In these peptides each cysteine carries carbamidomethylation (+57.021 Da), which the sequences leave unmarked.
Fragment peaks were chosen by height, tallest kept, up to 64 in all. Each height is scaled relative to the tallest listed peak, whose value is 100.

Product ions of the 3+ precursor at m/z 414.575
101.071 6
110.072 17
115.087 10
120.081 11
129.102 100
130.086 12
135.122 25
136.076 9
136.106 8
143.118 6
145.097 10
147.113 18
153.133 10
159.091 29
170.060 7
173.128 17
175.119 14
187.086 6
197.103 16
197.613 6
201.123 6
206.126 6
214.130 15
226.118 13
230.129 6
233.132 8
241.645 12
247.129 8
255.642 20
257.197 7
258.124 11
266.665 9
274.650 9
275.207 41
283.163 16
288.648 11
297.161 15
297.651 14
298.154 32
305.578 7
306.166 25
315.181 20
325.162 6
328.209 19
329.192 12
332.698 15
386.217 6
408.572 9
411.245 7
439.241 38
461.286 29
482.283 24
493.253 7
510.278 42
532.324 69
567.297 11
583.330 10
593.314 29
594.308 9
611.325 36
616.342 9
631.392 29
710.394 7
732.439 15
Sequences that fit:
1. GRPQATVAWKK (99%)
Modified residues: none | Molecular formula: C56H92N18O14 | Bond coverage: 8 of 10 | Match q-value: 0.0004 | Neutral mass: 1240.703 Da | Order taken from the database: G1-R2, P3-Q4
Peaks accounted for:
101.071 6 immonium Q
110.072 17 ?
115.087 10 ?
120.081 11 ?
129.102 100 y1-18
130.086 12 y1-17
135.122 25 ?
136.076 9 ?
136.106 8 ?
143.118 6 ?
145.097 10 ?
147.113 18 y1
153.133 10 ?
159.091 29 immonium W
170.060 7 ?
173.128 17 int(TV-28)
175.119 14 ?
187.086 6 ?
197.103 16 b2-17
197.613 6 ?
201.123 6 int(TV)
206.126 6 ?
214.130 15 b2
226.118 13 int(PQ)
230.129 6 int(AW-28)
233.132 8 ?
241.645 12 ?
247.129 8 b5-17(2+)
255.642 20 b5(2+)
257.197 7 y2-18
258.124 11 int(AW)
266.665 9 y4(2+)
274.650 9 ?
275.207 41 y2
283.163 16 ?
288.648 11 ?
297.161 15 b6-18(2+)
297.651 14 b6-17(2+)
298.154 32 ?
305.578 7 ?
306.166 25 b6(2+)
315.181 20 int(WK)
325.162 6 ?
328.209 19 ?
329.192 12 ?
332.698 15 ?
386.217 6 int(AWK)
408.572 9 parent-18(3+)
411.245 7 a4
439.241 38 b4
461.286 29 y3
482.283 24 a5
493.253 7 b5-17
510.278 42 b5
532.324 69 y4
567.297 11 ?
583.330 10 a6
593.314 29 b6-18
594.308 9 ?
611.325 36 b6
616.342 9 ?
631.392 29 y5
710.394 7 b7
732.439 15 y6

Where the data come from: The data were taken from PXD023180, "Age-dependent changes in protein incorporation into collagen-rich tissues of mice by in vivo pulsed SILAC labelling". The sample was taken from Mus musculus. Conditions of this sample: treatment: pulsed SILAC heavy lysine diet. The proteins had been digested by trypsin. Fragmentation by HCD.